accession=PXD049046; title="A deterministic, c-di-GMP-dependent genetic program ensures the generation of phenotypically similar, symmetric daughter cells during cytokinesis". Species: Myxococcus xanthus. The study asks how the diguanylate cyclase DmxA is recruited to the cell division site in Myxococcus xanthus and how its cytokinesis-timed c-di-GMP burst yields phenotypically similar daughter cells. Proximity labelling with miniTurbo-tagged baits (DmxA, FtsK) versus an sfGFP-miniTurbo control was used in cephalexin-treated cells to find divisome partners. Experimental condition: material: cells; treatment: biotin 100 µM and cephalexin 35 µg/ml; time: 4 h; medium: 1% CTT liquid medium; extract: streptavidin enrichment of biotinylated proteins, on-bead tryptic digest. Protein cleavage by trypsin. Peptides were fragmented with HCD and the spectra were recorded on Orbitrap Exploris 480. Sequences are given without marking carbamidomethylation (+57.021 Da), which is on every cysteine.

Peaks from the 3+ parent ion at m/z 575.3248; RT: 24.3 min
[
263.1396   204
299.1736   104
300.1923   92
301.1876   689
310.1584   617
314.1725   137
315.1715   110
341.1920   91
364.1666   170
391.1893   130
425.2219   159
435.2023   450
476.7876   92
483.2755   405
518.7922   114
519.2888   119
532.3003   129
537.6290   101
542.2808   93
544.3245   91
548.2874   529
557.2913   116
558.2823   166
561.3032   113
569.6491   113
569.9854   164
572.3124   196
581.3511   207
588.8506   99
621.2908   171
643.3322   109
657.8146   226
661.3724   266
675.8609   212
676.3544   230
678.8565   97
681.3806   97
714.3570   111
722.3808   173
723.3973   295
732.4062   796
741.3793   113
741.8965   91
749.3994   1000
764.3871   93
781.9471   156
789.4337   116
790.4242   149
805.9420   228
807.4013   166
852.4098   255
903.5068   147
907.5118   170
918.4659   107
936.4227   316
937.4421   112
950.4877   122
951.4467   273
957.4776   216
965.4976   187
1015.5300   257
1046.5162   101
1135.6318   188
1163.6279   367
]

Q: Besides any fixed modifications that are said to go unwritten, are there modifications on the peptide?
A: Yes. Modification(s): biotinylation on K3.

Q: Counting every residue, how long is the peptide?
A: 13 residues in total.

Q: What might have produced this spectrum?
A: LIK[Biotin]KPEQILAGCK
Certainty: high

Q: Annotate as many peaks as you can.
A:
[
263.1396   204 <?>
299.1736   104 <?>
300.1923   92 <?>
301.1876   689 <?>
310.1584   617 <?>
314.1725   137 <?>
315.1715   110 <?>
341.1920   91 <?>
364.1666   170 <y3>
391.1893   130 <?>
425.2219   159 <?>
435.2023   450 <y4>
476.7876   92 <?>
483.2755   405 <?>
518.7922   114 <?>
519.2888   119 <?>
532.3003   129 <b7 2+>
537.6290   101 <y12 3+>
542.2808   93 <?>
544.3245   91 <?>
548.2874   529 <y5>
557.2913   116 <?>
558.2823   166 <?>
561.3032   113 <?>
569.6491   113 <p-NH3 3+>
569.9854   164 <p-NH3 3+ isotope>
572.3124   196 <y10 2+>
581.3511   207 <b3>
588.8506   99 <b8 2+>
621.2908   171 <?>
643.3322   109 <?>
657.8146   226 <?>
661.3724   266 <y6>
675.8609   212 <?>
676.3544   230 <?>
678.8565   97 <?>
681.3806   97 <?>
714.3570   111 <?>
722.3808   173 <?>
723.3973   295 <?>
732.4062   796 <?>
741.3793   113 <?>
741.8965   91 <?>
749.3994   1000 <y11 2+>
764.3871   93 <?>
781.9471   156 <?>
789.4337   116 <y7>
790.4242   149 <?>
805.9420   228 <y12 2+>
807.4013   166 <?>
852.4098   255 <?>
903.5068   147 <?>
907.5118   170 <?>
918.4659   107 <y8>
936.4227   316 <?>
937.4421   112 <?>
950.4877   122 <?>
951.4467   273 <?>
957.4776   216 <?>
965.4976   187 <?>
1015.5300   257 <y9>
1046.5162   101 <?>
1135.6318   188 <?>
1163.6279   367 <?>
]